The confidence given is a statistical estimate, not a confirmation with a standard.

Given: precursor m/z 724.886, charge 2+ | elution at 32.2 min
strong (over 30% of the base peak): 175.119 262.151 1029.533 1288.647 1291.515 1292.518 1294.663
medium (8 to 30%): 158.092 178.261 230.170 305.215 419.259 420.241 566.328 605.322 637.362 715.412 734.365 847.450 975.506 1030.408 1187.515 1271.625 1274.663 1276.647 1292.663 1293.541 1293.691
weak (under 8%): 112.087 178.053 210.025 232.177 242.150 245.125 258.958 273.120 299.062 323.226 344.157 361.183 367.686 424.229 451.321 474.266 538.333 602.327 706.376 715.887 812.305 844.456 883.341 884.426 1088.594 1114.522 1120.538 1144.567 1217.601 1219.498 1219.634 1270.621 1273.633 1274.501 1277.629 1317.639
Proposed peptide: (tmtpro)-DGQELQIADR (confidence 99%)
PTMs: a TMTpro tag on the N-terminus; Theoretical neutral mass: 1447.7592 Da; Cleavages seen: 7 of 9; Protein match: Titin (Ttn, A2ASS6); Protein positions: 3099-3108; Taxon: Mus musculus
Fragment annotation: 112.087 [Imm-R-NH3] | 158.092 [y1-NH3] | 175.119 [y1] | 273.120 [y2-NH3] | 305.215 [tag ion] | 344.157 [y3-NH3] | 361.183 [y3] | 420.241 [b1] | 474.266 [y4] | 602.327 [y5] | 605.322 [b3] | 715.412 [y6] | 715.887 [precursor-H2O++] | 734.365 [b4] | 844.456 [y7] | 847.450 [b5] | 975.506 [b6] | 1029.533 [y9] | 1088.594 [b7] | 1274.663 [b9]

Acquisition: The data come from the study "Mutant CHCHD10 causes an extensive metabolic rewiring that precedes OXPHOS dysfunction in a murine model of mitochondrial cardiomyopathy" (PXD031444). This one is from Mus musculus. Recorded for this sample: material: heart. Cleaved with trypsin. How were the spectra acquired? On Orbitrap Fusion Lumos, using HCD.